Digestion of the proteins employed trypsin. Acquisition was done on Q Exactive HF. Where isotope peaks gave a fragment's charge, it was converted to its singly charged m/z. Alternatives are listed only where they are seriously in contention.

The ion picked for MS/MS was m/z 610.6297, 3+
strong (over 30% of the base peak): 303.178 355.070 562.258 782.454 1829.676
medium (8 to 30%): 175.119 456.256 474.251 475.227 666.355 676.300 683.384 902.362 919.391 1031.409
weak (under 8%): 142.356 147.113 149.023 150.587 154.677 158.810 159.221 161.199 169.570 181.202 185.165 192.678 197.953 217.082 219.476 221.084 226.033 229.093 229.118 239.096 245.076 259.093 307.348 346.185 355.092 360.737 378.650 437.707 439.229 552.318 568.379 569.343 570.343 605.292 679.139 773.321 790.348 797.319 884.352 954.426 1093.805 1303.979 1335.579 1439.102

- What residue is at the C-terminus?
  R (arginine).

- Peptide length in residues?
  The peptide has 16 residues.

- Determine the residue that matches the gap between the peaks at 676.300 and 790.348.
  Observed difference: 114.048. Matching residue: asparagine (N). Residue mass: 114.043.

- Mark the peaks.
  y1 +R: 175.12
y2 +Q: 303.18
y4 +GD: 475.23
y5 +S: 562.26
y6 +N: 676.30
y7 +N: 790.35
y8 +E: 919.39
b4: 456.26
b5 +L: 569.34
b6 +N: 683.38
b7 +V: 782.45
y7-NH3: 773.32
y8-NH3: 902.36
y9-NH3: 1031.41
b4-NH3: 439.23
b5-NH3: 552.32
b6-NH3: 666.36
internal NN: 229.09
internal VE: 229.12
internal EE: 259.09

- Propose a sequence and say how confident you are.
  KVNNLNVEENNSGDQR (confidence 99%)

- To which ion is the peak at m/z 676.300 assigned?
  At m/z 676.300: y6, corresponding to the last 6 residues (NSGDQR), charge 1+.

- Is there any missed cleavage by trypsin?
  Cleavage did not occur after K1; the total is 1.

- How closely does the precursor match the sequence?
  Expected m/z 610.6294; deviation +0.5 ppm.